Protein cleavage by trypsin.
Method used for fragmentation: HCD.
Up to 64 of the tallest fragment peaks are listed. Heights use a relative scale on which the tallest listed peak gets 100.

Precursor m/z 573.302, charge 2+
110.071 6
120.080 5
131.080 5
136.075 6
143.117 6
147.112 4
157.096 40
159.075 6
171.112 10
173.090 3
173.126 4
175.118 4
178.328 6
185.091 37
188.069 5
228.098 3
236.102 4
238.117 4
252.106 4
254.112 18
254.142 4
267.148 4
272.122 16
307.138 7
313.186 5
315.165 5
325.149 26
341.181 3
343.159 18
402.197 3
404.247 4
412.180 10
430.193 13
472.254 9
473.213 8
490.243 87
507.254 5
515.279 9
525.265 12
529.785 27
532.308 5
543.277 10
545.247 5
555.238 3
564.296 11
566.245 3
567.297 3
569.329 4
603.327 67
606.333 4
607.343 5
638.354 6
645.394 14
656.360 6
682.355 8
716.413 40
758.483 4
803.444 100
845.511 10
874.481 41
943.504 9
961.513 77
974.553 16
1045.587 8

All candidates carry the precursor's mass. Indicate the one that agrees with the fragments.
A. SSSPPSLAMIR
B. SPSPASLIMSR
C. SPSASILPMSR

Answer: C
How many b and y ions match? 2 for A, 6 for B and 14 for C.

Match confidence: 99%
Ions assigned:
SA-CO internal	131.080
a2	157.096
SA internal	159.075
y1	175.118
b2	185.091
b3-H2O	254.112
b3	272.122
a4	315.165
b4-H2O	325.149
b4	343.159
a5	402.197
b5-H2O	412.180
b5	430.193
y9-H2O++	472.254
y4-NH3	473.213
y4	490.243
a6	515.279
b6-H2O	525.265
y10++	529.785
b6	543.277
p-H2O++	564.296
PSASIL internal	569.329
y5	603.327
b7-H2O	638.354
b7	656.360
y6	716.413
y7	803.444
y8	874.481
y9-H2O	943.504
y9	961.513